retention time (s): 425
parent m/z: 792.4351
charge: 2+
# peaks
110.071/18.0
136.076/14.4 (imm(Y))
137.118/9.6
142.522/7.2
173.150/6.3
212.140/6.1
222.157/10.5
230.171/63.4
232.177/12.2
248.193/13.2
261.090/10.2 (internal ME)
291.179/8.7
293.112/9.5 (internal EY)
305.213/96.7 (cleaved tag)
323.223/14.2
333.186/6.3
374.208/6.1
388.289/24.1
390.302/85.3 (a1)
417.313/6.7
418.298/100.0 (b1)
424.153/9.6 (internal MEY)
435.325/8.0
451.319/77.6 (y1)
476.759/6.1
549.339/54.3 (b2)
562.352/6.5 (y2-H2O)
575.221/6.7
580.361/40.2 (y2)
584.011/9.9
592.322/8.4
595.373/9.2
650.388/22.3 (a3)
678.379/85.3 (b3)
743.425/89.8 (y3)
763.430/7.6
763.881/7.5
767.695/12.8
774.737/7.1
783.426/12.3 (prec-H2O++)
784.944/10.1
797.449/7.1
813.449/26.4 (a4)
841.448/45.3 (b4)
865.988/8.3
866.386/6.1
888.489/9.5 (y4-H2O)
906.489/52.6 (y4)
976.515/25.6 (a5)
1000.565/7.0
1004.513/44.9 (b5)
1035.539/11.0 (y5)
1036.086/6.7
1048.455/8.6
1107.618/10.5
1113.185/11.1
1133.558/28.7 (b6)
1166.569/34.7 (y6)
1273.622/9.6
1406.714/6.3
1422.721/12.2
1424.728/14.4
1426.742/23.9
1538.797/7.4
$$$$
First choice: (+304.21)-IMEYYEK(+304.21)
Estimated confidence: confident
Elemental formula: C61[13C]14H116N10[15N]4O20S | Calculated monoisotopic mass: 1582.8562 Da | Precursor mass error: -0.4 ppm | Matched intensity: 69%

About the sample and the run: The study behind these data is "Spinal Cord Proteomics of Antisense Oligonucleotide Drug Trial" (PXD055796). Sampled organism(s): Homo sapiens. Sample details: run type: fraction series; material: spinal cord tissue; extract: high-pH reversed-phase peptide fraction; fraction: 86. Digestion protease: trypsin. Instrument: Orbitrap Astral, HCD.